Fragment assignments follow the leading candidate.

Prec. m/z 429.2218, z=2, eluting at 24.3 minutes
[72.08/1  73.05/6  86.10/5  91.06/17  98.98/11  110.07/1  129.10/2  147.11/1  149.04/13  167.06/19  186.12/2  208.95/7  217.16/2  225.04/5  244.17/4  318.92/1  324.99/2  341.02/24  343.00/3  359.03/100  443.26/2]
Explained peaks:
Imm-L/I 86.10
y1-H2O 129.10
y1 147.11
y2 244.17
y5 443.26
Peptide: GDLEAGAPK
Assignment confidence: more likely than not, 75%
Not ruled out: none close

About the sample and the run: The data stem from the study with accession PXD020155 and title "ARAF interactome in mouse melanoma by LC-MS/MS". The analysed material came from Mus musculus. Conditions of this sample: strain: NRAS-mutated mouse melanoma cells; material: cultured melanoma cells; medium: HAM F-12 with 10% fetal bovine serum; extract: anti-ARAF immunoprecipitation, on-bead tryptic digest. Protease used: trypsin. Precursors were fragmented using HCD; instrument: Q Exactive HF-X.